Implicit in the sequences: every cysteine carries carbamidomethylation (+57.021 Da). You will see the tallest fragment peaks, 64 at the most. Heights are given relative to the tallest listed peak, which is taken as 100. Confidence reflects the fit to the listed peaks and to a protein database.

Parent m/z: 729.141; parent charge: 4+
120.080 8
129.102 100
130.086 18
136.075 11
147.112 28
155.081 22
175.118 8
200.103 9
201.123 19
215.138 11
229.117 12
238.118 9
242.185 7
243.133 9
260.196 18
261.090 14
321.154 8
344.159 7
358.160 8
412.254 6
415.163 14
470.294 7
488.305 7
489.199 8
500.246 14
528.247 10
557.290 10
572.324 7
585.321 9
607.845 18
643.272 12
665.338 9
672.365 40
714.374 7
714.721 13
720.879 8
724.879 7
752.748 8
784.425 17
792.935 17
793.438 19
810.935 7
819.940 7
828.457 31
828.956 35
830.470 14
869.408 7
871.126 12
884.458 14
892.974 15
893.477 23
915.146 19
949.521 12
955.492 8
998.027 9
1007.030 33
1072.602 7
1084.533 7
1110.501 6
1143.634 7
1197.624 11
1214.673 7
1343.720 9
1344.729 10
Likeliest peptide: [Carbamyl]-KMEIDLKDLEAQIEAANKARDEVIK
Conf.: 0.99
Modified residues: carbamylation on the N-terminus; Molecular formula: C124H213N35O43S; Protein match: Myosin-10 (MYH10, P35580); Stretches of unproven order: K1-M2, E3-K7, Q12-I13, N17-K18, A19-D21, E22-V23
Matched peaks: 129.102 is y1-H2O, 130.086 is y1-NH3, 147.112 is y1, 200.103 is int AQ, 201.123 is int ID-CO, 215.138 is int EI-CO, 229.117 is int ID, 242.185 is y2-H2O, 243.133 is int EI, 260.196 is y2, 261.090 is int ME, 358.160 is int EID, 415.163 is b3-NH3, 470.294 is y4-H2O, 488.305 is y4, 489.199 is int MEID, 500.246 is b8-NH3²⁺, 528.247 is b4-NH3, 572.324 is y10²⁺, 585.321 is y5-H2O, 607.845 is y11²⁺, 643.272 is b5-NH3, 665.338 is b11²⁺, 672.365 is y12²⁺, 724.879 is parent-NH3⁴⁺, 784.425 is y14-NH3²⁺, 792.935 is y14²⁺, 793.438 is y14²⁺ 13C, 819.940 is y15-NH3²⁺, 828.457 is y15²⁺, 828.956 is y15²⁺ 13C, 830.470 is y7, 871.126 is y23³⁺, 884.458 is b7-NH3, 892.974 is y16²⁺, 893.477 is y16²⁺ 13C, 949.521 is y17²⁺, 998.027 is y18-H2O²⁺, 1007.030 is y18²⁺, 1072.602 is y9, 1143.634 is y10, 1214.673 is y11, 1343.720 is y12, 1344.729 is y12 13C

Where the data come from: Sample source (organism): Homo sapiens. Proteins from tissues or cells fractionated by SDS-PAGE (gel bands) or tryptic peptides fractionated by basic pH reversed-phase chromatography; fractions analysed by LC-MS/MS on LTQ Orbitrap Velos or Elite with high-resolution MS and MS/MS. Recorded for this sample: clinical group: histologically normal; time: fetal; material: testis; extract: basic reversed-phase peptide fractionation; method: basic reversed-phase fractionation, LTQ Orbitrap Elite; fraction: 12. The proteins were cleaved with trypsin. Ions fragmented via HCD.